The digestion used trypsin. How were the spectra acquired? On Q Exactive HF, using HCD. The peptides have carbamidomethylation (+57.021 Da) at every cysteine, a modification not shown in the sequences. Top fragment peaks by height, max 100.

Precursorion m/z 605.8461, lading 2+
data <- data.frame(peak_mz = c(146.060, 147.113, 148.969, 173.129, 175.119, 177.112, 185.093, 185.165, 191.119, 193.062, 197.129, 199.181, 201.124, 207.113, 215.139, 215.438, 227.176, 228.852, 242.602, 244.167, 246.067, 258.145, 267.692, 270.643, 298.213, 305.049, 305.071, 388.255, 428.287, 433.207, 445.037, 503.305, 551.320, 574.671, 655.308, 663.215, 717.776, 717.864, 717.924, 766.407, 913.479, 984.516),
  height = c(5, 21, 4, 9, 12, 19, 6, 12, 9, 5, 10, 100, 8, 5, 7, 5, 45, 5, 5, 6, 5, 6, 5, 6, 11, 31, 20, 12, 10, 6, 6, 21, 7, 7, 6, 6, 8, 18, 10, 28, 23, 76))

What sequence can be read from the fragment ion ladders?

Precursor (2+) at m/z 605.8461: neutral mass 1209.678 Da.

y series, C-terminal end first, starting from the mass of water plus a proton (19.018):
y1 147.113: +128.095 = K
y3 388.255: +241.142 = possibly L/I + Q
y4 551.320: +163.065 = Y
y6 766.407: +215.087 = possibly N + T, or Q + S
y7 913.479: +147.072 = F
y8 984.516: +71.037 = A
From the final y ion to the whole peptide (MH+): 226.17 = perhaps L/I + L/I

b ladder as read from the N-terminus, with a proton (1.007) as the base:
b2 227.176: +226.169 = perhaps L/I + L/I
b3 298.213: +71.037 = A

From these steps alone: <226.169>AF<215.087>Y<241.142>K.

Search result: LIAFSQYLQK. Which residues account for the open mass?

226.169: LI, 226.168 by calculation
215.087: SQ, 215.091 by calculation
241.142: LQ, 241.143 by calculation
Peptide mass: 1209.676 Da (calculated).

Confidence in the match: very strong
Peak assignments: 147.113 y1; 199.181 a2; 227.176 b2; 258.145 y2-NH3; 298.213 b3; 388.255 y3; 551.320 y4; 766.407 y6; 913.479 y7; 984.516 y8